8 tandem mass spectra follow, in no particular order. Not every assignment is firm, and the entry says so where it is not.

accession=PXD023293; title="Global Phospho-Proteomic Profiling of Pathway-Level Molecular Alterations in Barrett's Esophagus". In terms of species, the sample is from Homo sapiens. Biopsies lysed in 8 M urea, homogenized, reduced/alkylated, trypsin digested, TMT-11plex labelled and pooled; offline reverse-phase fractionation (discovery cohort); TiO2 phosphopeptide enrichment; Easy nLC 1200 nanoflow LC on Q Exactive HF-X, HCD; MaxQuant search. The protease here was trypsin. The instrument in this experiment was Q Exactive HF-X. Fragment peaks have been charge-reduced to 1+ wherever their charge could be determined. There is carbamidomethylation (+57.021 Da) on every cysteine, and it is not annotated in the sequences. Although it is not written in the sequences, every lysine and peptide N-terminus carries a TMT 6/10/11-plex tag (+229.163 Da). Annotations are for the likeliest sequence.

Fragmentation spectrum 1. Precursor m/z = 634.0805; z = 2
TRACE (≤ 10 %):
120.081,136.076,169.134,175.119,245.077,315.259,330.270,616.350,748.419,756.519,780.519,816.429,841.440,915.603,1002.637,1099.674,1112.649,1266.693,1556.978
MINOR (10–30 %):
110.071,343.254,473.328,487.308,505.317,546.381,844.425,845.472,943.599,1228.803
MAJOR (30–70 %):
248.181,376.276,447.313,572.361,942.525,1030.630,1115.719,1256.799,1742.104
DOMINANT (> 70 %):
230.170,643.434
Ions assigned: no assignments
What it could be: not identified

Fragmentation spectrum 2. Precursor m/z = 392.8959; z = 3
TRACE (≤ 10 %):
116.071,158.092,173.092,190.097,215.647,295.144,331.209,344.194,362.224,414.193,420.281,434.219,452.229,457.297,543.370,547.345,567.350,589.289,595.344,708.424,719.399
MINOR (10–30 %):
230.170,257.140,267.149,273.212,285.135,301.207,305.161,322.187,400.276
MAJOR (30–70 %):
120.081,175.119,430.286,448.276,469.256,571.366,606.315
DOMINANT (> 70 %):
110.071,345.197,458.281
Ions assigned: 175.119 = y1 +R; 322.187 = y2 +F; 469.256 = y3 +F; 606.315 = y4 +H; 719.399 = y5 +I; 345.197 = b1 +D; 458.281 = b2 +I; 571.366 = b3 +I; 708.424 = b4 +H; 158.092 = y1-NH3; 305.161 = y2-NH3; 452.229 = y3-NH3; 589.289 = y4-NH3; 430.286 = a2; 543.370 = a3; 257.140 = internal-HF-CO; 267.149 = internal-FF-CO; 285.135 = internal-HF; 295.144 = internal-FF; 110.071 = imm(H); 120.081 = imm(F); 230.170 = whole tag
What it could be:
* DIIHFFR - 95%
Calculated mass: 1175.6654 Da
Order not shown by the fragments: none

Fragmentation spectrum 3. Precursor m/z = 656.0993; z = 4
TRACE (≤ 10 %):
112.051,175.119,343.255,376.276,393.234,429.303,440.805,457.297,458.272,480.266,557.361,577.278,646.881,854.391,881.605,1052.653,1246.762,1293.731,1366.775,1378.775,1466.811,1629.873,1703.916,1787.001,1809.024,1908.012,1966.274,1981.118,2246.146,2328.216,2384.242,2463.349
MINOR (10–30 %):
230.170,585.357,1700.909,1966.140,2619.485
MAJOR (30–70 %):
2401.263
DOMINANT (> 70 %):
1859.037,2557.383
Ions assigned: 175.119 = y1 +R; 577.278 = y4 +ELC; 343.255 = b1 +L; 1981.118 = b11-CH4SO; 230.170 = whole tag
What it could be:
* LVCKEHEAM(+15.99)KDELCR - 60%
* something else - 40%

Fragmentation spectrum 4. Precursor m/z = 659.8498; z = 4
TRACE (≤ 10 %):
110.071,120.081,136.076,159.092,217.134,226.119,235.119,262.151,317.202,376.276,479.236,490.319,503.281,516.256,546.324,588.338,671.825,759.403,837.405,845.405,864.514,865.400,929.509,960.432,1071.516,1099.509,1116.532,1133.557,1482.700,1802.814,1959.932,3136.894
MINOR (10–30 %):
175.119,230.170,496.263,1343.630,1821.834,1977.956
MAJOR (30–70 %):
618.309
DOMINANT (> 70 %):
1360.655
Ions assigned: 376.276 = y1 +K; 490.319 = y2 +N; 864.514 = y6; 588.338 = b4; 759.403 = b6 +GN; 929.509 = b8 +IG; 1959.932 = b19-NH3; 120.081 = imm(F); 230.170 = whole tag
What it could be:
* GIGMGNIGPAGMGMEGIGFGINK - 90%
Calculated mass: 2635.3690 Da
Order not shown by the fragments: G1-M4, G5-N6, I7-G8, P9-I17, G18-I21

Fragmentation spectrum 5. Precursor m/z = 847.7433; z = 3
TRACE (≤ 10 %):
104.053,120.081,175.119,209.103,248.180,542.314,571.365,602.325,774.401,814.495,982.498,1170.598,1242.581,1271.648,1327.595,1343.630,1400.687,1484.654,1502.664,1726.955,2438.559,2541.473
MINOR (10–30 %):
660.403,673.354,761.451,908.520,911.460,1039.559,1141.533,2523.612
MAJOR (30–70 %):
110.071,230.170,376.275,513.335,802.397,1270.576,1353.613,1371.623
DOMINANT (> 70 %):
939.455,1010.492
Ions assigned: 376.275 = y1 +K; 513.335 = y2 +H; 660.403 = y3 +F; 761.451 = y4 +T; 908.520 = y5 +F; 1039.559 = y6 +M; 1170.598 = y7 +M; 1271.648 = y8 +T; 1400.687 = y9 +E; 542.314 = b3 +PSQ; 673.354 = b4 +M; 802.397 = b5 +E; 939.455 = b6 +H; 1010.492 = b7 +A; 1141.533 = b8 +M; 1270.576 = b9 +E; 1371.623 = b10 +T; 1502.664 = b11 +M; 1353.613 = b10-H2O; 1484.654 = b11-H2O; 774.401 = a5; 911.460 = a6; 982.498 = a7; 1242.581 = a9; 1343.630 = a10; 209.103 = internal-HA; 104.053 = imm(M); 110.071 = imm(H); 120.081 = imm(F); 230.170 = whole tag
What it could be:
* PSQMEHAMETMMFTFHK - 99%
Calculated mass: 2540.2090 Da
Order not shown by the fragments: P1-Q3

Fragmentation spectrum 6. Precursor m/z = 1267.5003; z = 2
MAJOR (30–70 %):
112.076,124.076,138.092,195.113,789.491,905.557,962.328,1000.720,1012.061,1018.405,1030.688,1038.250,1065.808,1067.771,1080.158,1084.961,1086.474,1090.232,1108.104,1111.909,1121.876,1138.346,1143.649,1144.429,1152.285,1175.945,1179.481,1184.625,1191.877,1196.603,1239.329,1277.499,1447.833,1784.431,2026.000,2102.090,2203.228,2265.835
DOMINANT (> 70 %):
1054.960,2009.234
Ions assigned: no assignments
What it could be: not identified

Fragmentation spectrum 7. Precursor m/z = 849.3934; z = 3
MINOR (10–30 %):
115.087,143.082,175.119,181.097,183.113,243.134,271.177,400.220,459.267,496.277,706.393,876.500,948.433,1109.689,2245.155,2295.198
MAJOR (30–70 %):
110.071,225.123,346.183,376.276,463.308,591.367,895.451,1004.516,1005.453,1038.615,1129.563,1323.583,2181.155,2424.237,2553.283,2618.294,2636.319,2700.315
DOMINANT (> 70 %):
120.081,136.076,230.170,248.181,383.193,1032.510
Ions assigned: no assignments
What it could be: unassigned

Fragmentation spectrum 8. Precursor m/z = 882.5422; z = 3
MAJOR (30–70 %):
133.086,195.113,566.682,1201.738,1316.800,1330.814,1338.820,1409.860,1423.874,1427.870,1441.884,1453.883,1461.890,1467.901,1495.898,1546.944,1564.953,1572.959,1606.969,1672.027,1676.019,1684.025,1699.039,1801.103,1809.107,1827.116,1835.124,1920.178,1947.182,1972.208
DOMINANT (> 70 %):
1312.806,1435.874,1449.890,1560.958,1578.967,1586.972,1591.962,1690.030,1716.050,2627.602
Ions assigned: no assignments
What it could be: no reliable match